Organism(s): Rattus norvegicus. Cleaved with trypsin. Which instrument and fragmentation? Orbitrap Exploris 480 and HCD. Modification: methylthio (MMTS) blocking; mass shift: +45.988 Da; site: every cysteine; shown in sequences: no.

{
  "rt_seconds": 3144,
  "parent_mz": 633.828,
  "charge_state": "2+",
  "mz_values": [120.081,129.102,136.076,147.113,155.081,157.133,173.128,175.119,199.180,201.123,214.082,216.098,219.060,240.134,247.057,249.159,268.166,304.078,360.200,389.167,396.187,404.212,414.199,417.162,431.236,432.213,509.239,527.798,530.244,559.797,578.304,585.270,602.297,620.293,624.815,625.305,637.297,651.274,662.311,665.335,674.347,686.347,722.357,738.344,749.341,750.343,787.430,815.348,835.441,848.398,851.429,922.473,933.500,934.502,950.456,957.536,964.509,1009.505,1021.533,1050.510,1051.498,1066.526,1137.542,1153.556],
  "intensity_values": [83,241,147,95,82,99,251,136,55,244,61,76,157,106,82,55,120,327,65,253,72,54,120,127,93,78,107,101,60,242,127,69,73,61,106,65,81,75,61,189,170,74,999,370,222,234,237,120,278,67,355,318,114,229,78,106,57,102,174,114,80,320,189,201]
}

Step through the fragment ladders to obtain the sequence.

With a charge of 2+, the precursor at m/z 633.828 amounts to 1265.641 Da as a neutral molecule.

From a start of water plus a proton (19.018), the y ions read from the C-terminal end:
y1 175.119: +156.101 = R
y3 360.200: +185.081 = a gap that could be A + N, or G + Q
y4 431.236: +71.036 = A
y5 578.304: +147.068 = F
y6 665.335: +87.031 = S
y7 722.357: +57.022 = G
y8 835.441: +113.084 = L/I
y9 922.473: +87.032 = S
y10 1009.505: +87.032 = S
y11 1066.526: +57.021 = G
y12 1153.556: +87.030 = S
End of the y ladder to MH+: 113.09 = L/I

b-ion series, N-terminus onward, starting at 1.007 (a proton):
b2 201.123: +200.116 = a gap that could be L/I + S, or T + V
b ion 432.213: +231.090 = an unassigned stretch

That gives LSGSSLGSFA<gap 185.081>R; these steps do not settle the rest. Read L as L or I.

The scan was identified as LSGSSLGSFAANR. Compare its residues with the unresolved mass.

Gap 185.081 -> AN (185.080)
Peptide mass: 1265.636 Da (calculated).

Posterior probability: 0.99
Peaks accounted for: y1 +R = 175.12, y3 +AN = 360.20, y4 +A = 431.24, y5 +F = 578.30, y6 +S = 665.34, y7 +G = 722.36, y8 +L = 835.44, y9 +S = 922.47, y10 +S = 1009.51, y11 +G = 1066.53, y12 +S = 1153.56, b2 +LS = 201.12, b5 +GSS = 432.21, b3-H2O = 240.13, b5-H2O = 414.20, a2 = 173.13, a5 = 404.21, parent-H2O^2 = 624.82, immonium F = 120.08